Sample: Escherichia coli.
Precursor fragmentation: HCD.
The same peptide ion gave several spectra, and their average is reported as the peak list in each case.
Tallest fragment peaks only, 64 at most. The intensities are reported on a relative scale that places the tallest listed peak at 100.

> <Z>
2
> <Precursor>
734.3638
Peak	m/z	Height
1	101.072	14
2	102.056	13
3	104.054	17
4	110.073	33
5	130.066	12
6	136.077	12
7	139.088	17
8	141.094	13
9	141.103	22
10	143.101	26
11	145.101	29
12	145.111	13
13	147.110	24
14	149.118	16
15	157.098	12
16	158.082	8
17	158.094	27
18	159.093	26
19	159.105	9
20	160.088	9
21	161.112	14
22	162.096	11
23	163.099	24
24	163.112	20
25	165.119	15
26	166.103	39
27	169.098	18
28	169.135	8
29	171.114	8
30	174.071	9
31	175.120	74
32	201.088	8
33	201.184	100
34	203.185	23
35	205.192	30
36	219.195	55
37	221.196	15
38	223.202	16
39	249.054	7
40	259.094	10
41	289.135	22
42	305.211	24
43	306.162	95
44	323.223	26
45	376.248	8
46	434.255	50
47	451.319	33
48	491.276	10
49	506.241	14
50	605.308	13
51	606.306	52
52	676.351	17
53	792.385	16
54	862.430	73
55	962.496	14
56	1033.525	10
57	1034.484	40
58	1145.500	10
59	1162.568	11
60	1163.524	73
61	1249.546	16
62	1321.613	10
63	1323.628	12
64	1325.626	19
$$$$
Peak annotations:
m/z 175.120: y1 +R
m/z 306.162: y2 +M
m/z 506.241: y4 +AE
m/z 605.308: y5 +V
m/z 676.351: y6 +A
m/z 862.430: y7 +W
m/z 1034.484: y9 +GD
m/z 434.255: b1 +[iTRAQ8plex]-E
m/z 491.276: b2 +G
m/z 606.306: b3 +D
m/z 792.385: b4 +W
m/z 962.496: b6 +AV
m/z 1033.525: b7 +A
m/z 1162.568: b8 +E
m/z 158.094: y1-NH3
m/z 289.135: y2-NH3
m/z 102.056: imm E
m/z 104.054: imm M
m/z 159.093: imm W
m/z 305.211: intact tag
Leading candidate: [iTRAQ8plex]-EGDWAVAEMR
Certainty: 99%
Modifications: an iTRAQ 8-plex tag on the N-terminus
Formula: C56[13C]7H98N17[15N]O20S
Calculated mass: 1466.7131 Da
Intensity explained: 40%
Bond coverage: 9 of 9
Organism: Escherichia coli